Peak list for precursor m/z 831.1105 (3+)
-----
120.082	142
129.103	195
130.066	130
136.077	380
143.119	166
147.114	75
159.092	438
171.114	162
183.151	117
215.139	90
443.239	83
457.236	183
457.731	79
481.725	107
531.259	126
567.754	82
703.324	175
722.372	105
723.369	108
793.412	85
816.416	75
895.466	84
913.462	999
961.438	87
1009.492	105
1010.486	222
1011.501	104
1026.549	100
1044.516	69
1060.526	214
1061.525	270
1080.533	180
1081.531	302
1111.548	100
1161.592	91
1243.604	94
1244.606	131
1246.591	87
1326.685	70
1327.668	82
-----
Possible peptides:
1) GLVGGYYVDIKNWLPIMENPGR [fairly high]
Modified residues: none
Chemical formula: C115H175N29O31S
Intensity explained: 44%
Bonds covered: 7 of 21
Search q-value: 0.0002
Protein match: 2-aminoethylphosphonate-pyruvate transaminase (DEACI_1643, A0A8S0X4Q4)
Protein's organism: Acididesulfobacillus acetoxydans
Fragment matches:
- y4, 443.24
- y6 +ME, 703.32
- y7 +I, 816.42
- y8 +P, 913.46
- y8(2+), 457.24
- y9 +L, 1026.55
- y11 +NW, 1326.69
- b2 +GL, 171.11
- a2, 143.12
- imm(Y), 136.08
- imm(W), 159.09
Probable co-eluting peptide: IPENPHDSAVWYADTAAEFEVK (3+), giving y1 147.11, y7 793.41, y9 1009.49, y10 1080.53, b11 1246.59

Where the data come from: The sample derives from Acididesulfobacillus acetoxydans. Conditions of this sample: strain: DSM 29876; material: cells; medium: anoxic basal medium with glycerol and yeast extract; time: mid-exponential phase; treatment: nitrate as electron acceptor (20 mM nitrate). Digest: trypsin. Setup: Orbitrap Exploris 480, HCD.